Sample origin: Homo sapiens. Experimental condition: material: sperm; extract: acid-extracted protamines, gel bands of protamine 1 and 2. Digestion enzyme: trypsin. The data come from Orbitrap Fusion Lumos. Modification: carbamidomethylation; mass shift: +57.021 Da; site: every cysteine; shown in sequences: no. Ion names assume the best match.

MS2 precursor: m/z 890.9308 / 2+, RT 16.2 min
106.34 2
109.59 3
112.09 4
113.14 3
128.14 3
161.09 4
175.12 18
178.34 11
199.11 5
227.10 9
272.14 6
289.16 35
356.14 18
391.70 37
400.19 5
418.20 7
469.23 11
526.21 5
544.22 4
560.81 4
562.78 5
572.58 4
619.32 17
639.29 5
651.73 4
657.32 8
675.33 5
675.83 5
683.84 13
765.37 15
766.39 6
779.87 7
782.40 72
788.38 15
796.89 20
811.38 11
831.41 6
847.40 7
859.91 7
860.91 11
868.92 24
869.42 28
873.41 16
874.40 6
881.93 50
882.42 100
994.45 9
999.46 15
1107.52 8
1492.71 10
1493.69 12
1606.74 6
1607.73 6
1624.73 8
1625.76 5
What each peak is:
112.09: Imm-R-17
161.09: a2
175.12: y1
199.11: internal PE-28
227.10: internal PE
272.14: y2-17
289.16: y2
356.14: internal PEE
400.19: y3-18
418.20: y3
469.23: internal PEEL
526.21: b5-18
544.22: b5
562.78: y9^2
619.32: y10^2
639.29: b6-18
657.32: b6
675.33: y11-17^2
675.83: y11-17^2 isotope
683.84: y11^2
765.37: y6-17
782.40: y6
788.38: y13-17^2
796.89: y13^2
831.41: y14-18^2
881.93: p-18^2
882.42: p-17^2
994.45: y8-17
999.46: b9
1107.52: y9-17
1492.71: b13
1606.74: b14
1607.73: b14 isotope
Likeliest peptide: TSPEELLNDHARENR [very high, 99%]
Theoretical neutral mass: 1779.8500 Da; Backbone bonds with an ion: 8 of 14; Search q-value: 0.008